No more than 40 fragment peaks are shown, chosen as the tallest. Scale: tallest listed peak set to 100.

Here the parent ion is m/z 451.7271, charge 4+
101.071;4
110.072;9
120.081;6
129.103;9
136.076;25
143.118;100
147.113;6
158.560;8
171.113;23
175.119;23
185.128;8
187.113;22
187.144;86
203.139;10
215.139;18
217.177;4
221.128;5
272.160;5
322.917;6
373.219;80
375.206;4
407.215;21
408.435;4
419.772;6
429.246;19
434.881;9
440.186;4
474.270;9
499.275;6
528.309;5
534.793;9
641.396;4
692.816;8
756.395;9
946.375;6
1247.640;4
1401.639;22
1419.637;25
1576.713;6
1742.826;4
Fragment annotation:
imm H	110.07
imm Y	136.08
a(2)	143.12
b(2)	171.11
y(1)	175.12
y(3)^2	187.11
int. IT-28	187.14
int. IT	215.14
b(3)	272.16
y(3)	373.22
int. NTSH	440.19
y(4)	474.27
y(12)-18	1401.64
Hits:
1. GITINTSHVEYDTPTR [high]
Modifications: none
Molecular formula: C77H122N22O28
Calculated mass: 1802.8799 Da
Share of listed intensity explained: 67%
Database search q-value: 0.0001
Species: Escherichia coli
Precursor neutral mass: 1802.879 Da

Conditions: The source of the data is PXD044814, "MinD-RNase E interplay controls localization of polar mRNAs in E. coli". organism=Escherichia coli. Sample details: strain: chi1488 (minicell-producing); material: minicells (cell poles); extract: anti-GFP pull-down of MS2-GFP-bound RNA, on-bead tryptic digest. The protease used was trypsin. The instrument was Q Exactive Plus. The peak lists were processed by MaxQuant, which moves fragments of known charge to their 1+ m/z.